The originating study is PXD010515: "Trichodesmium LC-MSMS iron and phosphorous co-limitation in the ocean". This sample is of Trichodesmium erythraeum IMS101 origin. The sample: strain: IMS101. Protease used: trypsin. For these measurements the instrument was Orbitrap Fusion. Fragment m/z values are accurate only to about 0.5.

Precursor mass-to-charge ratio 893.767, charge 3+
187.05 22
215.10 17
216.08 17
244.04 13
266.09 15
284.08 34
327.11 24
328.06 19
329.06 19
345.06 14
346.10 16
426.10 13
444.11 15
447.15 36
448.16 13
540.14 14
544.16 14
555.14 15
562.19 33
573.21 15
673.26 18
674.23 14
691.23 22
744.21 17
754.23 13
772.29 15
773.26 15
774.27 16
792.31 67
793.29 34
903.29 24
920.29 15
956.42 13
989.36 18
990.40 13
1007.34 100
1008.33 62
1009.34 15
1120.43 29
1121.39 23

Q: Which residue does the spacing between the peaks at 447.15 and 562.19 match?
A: The match is aspartate (D): gap 115.04, residue mass 115.03.

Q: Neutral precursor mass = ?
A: The m/z less the proton mass (1.00728), all multiplied by 3, is 2678.279 Da.

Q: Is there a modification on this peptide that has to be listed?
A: No, none to report.

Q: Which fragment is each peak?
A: 1007.34 -> y9+ | 792.31 -> y7+ | 1008.33 -> y9+ isotope | 447.15 -> y4+ | 793.29 -> y7+ isotope | 284.08 -> b3-H2O+ | 562.19 -> y5+ | 1120.43 -> y10+ | 903.29 -> y8-NH3+ | 1121.39 -> y10+ isotope | 187.05 -> a2+ | 691.23 -> y6+ | 989.36 -> y9-H2O+ | 673.26 -> b6+ | 215.10 -> b2+ | 774.27 -> y7-H2O+ | 346.10 -> y3+ | 772.29 -> b7+ | 920.29 -> y8+ | 544.16 -> b5+ or y5-H2O+ | 754.23 -> b7-H2O+ | 448.16 -> y4+ isotope

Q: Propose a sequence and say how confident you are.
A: LTSIEEVNTEVNETISQTEDTQAK
Confidence: 99%

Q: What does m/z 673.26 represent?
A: The signal at m/z 673.26 is annotated b6+: the first 6 residues (LTSIEE), charge 1+.

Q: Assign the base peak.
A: It is y9+ at m/z 1007.34: the last 9 residues (SQTEDTQAK), charge 1+.

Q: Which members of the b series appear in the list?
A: b2, b6 and b7.

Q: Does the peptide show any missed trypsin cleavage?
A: No missed cleavages.